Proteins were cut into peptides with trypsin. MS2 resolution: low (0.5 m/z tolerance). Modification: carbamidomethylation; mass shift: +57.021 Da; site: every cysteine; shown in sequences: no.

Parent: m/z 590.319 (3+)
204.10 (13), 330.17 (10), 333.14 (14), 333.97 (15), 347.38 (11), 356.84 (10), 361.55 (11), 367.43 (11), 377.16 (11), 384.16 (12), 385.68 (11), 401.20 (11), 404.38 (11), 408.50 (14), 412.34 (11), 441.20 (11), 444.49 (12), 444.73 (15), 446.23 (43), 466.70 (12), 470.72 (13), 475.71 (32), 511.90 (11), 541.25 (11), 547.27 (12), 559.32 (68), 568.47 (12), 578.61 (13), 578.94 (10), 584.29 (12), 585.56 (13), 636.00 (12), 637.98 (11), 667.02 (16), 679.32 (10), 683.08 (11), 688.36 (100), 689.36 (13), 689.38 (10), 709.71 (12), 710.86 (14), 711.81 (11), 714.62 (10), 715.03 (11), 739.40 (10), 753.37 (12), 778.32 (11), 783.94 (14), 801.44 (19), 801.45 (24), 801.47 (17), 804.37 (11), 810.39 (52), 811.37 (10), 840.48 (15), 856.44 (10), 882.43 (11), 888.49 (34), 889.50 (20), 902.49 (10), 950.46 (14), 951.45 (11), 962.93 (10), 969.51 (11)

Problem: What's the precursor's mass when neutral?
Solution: First m/z − 1.00728, then × 3: 1767.935 Da.

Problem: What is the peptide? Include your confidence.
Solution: LSHISTGGGASLELLEGK
How sure: very strong

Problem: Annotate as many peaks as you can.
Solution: y2 = 204.10 | y3 = 333.14 | b8^2+ = 377.16 | b10^2+ = 441.20 | y4 = 446.23 | b11-H2O^2+ = 475.71 | b12^2+ or y5-H2O = 541.25 | y5 = 559.32 | y6 = 688.36 | y6 13C = 689.36 | b8 = 753.37 | y7 = 801.45 | b9 = 810.39 | b9 13C = 811.37 | y8 = 888.49 | y8 13C = 889.50 | b11-H2O = 950.46 | b11-H2O 13C = 951.45

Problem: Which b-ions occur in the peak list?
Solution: b8, b9 and b10.